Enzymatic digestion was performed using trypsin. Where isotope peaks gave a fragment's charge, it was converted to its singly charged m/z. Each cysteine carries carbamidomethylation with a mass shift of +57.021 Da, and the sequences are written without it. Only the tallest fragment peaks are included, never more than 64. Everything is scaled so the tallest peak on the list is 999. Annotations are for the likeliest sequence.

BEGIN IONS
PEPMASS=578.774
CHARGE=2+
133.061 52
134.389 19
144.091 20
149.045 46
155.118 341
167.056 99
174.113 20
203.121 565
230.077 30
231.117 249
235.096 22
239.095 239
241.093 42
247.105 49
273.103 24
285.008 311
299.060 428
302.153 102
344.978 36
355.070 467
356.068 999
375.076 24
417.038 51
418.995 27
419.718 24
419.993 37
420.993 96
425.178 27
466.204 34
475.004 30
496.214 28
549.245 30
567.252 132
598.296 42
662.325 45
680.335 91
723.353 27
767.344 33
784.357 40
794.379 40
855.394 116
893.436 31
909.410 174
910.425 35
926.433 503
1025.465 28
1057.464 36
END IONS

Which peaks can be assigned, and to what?
y1 133.061; a2 203.121; y2-NH3 230.077; b2 231.117; y2 247.105; b3 302.153; GEHT internal 425.178; y5 598.296; y7 784.357; y8 855.394; y9-NH3 909.410; y9 926.433; y10 1057.464

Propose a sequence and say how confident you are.
VMAAGEHTINN
Est. probability: 99%

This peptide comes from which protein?
RNA-binding protein squid isoform X1 (LOC118269745, A0A9R0EKE2, Spodoptera frugiperda), residues 99 to 109; number of other genes with the same peptide: 2.

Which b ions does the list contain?
b2 and b3.